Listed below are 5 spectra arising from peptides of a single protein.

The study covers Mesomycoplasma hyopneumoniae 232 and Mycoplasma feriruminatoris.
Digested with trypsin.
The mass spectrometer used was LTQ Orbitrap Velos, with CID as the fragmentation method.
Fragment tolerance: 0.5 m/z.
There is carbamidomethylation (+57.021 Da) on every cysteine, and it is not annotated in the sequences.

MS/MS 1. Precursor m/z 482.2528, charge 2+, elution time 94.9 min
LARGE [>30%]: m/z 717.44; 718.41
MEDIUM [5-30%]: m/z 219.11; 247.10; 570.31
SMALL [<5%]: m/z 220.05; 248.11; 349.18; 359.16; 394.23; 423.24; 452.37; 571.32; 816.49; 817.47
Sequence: FVFFFEK 0.99
Fragment matches:
219.11 a2
247.10 b2
394.23 b3
423.24 y3
570.31 y4
571.32 y4 13C
717.44 y5
718.41 y5 13C
816.49 y6

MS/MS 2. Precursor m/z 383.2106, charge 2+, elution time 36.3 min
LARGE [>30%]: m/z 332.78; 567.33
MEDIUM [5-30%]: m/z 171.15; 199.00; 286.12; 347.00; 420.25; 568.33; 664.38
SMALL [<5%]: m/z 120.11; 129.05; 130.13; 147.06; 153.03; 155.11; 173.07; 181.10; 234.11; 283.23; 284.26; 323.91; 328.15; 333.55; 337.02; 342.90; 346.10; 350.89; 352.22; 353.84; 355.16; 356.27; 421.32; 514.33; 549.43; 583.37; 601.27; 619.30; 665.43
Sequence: TPFSVSK 0.99
Fragment matches:
171.15 a2
199.00 b2
234.11 y2
284.26 y5++
328.15 b3-H2O
332.78 y6++
346.10 b3
420.25 y4
421.32 y4 13C
567.33 y5
568.33 y5 13C
664.38 y6
665.43 y6 13C

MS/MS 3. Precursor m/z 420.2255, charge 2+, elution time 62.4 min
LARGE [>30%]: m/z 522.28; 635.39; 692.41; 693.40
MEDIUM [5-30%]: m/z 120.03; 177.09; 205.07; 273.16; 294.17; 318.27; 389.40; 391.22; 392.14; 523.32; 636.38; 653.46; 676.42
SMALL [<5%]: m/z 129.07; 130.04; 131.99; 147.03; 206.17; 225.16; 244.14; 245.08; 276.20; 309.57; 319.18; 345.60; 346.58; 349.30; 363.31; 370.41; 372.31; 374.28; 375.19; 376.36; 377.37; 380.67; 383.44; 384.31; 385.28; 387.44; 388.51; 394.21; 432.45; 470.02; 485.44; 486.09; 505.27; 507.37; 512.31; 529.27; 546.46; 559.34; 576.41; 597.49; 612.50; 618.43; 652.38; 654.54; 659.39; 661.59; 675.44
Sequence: FGLNNFK 0.99
Fragment matches:
177.09 a2
205.07 b2
276.20 y2-H2O
294.17 y2
318.27 b3
391.22 y3-NH3
505.27 y4-NH3
522.28 y4
523.32 y4 13C
529.27 b5-NH3
635.39 y5
636.38 y5 13C
676.42 b6-NH3
692.41 y6

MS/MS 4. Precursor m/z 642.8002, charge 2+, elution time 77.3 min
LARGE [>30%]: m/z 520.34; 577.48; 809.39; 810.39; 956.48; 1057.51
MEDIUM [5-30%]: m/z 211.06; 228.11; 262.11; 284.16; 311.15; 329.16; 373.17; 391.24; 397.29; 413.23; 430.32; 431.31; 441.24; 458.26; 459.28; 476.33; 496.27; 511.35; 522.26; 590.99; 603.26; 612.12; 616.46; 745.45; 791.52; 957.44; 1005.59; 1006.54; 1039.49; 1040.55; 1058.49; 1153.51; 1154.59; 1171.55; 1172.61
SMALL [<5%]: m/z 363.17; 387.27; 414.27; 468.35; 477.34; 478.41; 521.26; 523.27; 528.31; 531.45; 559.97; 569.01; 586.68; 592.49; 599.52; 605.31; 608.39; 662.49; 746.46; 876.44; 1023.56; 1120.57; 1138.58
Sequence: INTFWTMEDK 0.99
Fragment matches:
211.06 b2-NH3
228.11 b2
262.11 y2
311.15 b3-H2O
329.16 b3
373.17 y3-H2O
391.24 y3
458.26 b4-H2O
476.33 b4
520.34 y8-H2O++
522.26 y4
523.27 y4 13C
577.48 y9-H2O++
605.31 y5-H2O
662.49 b5
745.45 b6-H2O
809.39 y6
810.39 y6 13C
876.44 b7-H2O
956.48 y7
957.44 y7 13C
1005.59 b8-H2O
1023.56 b8
1039.49 y8-H2O
1040.55 y8-H2O 13C
1057.51 y8
1058.49 y8 13C
1120.57 b9-H2O
1138.58 b9
1153.51 y9-H2O
1154.59 y9-H2O 13C
1171.55 y9
1172.61 y9 13C

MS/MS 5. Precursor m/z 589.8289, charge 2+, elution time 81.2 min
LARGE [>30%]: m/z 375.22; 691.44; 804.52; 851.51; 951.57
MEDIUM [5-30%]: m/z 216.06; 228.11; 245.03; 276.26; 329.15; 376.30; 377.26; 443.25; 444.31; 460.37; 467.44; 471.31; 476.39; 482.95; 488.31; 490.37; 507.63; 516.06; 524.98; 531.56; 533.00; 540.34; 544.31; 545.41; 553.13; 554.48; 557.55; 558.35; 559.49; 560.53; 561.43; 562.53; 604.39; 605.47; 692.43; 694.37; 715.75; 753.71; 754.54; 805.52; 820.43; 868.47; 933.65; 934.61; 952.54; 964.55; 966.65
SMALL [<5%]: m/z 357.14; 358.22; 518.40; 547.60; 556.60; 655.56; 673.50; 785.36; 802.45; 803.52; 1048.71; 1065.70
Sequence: INFLSNLTTR 0.99
Fragment matches:
228.11 b2
276.26 y2
357.14 b3-H2O
358.22 b3-NH3
375.22 b3
376.30 b3 13C
377.26 y3
460.37 a4
471.31 b4-NH3
476.39 y8++
488.31 b4
490.37 y4
558.35 b5-NH3
604.39 y5
605.47 y5 13C
673.50 y6-H2O
691.44 y6
692.43 y6 13C
802.45 b7
804.52 y7
805.52 y7 13C
933.65 y8-H2O
951.57 y8
952.54 y8 13C
1065.70 y9

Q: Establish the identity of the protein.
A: Histidine--tRNA ligase (hisS, Q601R3, Mesomycoplasma hyopneumoniae).

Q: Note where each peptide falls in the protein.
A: INFLSNLTTR (166-175), INTFWTMEDK (226-235), FGLNNFK (298-304), TPFSVSK (364-370), FVFFFEK (382-388).

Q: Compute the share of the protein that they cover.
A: 41 out of 428 residues (10%).